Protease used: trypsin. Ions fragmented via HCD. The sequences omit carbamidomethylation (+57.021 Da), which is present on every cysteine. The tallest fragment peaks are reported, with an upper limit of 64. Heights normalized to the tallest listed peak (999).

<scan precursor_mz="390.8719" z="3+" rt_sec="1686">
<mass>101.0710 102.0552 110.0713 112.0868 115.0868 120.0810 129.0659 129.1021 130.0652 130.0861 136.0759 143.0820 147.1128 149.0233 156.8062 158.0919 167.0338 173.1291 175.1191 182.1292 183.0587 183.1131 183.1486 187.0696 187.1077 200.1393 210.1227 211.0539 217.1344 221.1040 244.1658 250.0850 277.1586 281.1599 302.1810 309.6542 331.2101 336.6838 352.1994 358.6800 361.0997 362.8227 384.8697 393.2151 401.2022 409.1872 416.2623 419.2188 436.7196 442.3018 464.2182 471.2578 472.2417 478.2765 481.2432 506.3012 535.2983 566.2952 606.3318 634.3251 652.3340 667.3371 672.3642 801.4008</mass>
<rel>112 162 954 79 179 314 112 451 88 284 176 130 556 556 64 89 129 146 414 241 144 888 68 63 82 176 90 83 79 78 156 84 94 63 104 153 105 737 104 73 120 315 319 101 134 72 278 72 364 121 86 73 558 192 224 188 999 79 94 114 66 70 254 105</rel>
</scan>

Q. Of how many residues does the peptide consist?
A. Length: 11 residues.

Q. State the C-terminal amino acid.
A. Arginine [R].

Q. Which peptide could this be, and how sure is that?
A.
1) QVAAEHGFGVR [99%]

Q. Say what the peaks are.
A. y5 = 535.2983, imm(H) = 110.0713, y6^2 = 336.6838, y9^2 = 472.2417, y1 = 175.1191, y8^2 = 436.7196, prec-H2O^3 = 384.8697, imm(F) = 120.0810, y6 = 672.3642, b5-H2O = 481.2432, y4 = 478.2765, AA-CO internal = 115.0868, a2 = 200.1393, imm(E) = 102.0552, b6-H2O^2 = 309.6542, y7^2 = 401.2022, AA internal = 143.0820, a1 = 101.0710, y7 = 801.4008, y3 = 331.2101, b4-H2O = 352.1994, b2-H2O = 210.1227, y1-NH3 = 158.0919, imm(R-NH3) = 112.0868, b3-H2O = 281.1599